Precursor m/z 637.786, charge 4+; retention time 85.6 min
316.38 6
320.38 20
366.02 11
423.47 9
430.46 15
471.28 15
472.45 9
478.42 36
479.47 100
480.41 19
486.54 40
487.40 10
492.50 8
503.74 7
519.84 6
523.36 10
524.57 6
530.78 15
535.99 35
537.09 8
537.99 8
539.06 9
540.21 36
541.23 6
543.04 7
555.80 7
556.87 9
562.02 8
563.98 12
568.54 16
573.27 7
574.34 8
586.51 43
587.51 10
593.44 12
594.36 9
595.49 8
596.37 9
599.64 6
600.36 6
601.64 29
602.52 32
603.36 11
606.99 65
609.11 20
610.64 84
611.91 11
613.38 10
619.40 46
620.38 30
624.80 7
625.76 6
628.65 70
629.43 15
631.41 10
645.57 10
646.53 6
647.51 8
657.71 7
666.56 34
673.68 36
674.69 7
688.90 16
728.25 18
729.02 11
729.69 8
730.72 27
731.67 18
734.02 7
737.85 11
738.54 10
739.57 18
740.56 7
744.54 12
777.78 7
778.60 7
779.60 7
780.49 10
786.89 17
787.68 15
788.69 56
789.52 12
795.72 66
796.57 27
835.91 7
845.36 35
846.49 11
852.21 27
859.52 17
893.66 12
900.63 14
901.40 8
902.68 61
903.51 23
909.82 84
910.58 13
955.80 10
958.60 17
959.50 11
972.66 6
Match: no reliable match
Precursor neutral mass: 2547.115 Da

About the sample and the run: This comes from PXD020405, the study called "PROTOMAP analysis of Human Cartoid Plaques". Sample: Homo sapiens. Experimental condition: material: carotid atherosclerotic plaque tissue; clinical group: carotid atherosclerosis; method: SDS-PAGE in-gel tryptic digest, label-free LC-MS/MS; fraction: gel band 9. Digestion: trypsin. For these spectra the fragmentation method was CID. Fragment m/z values are accurate only to about 0.5.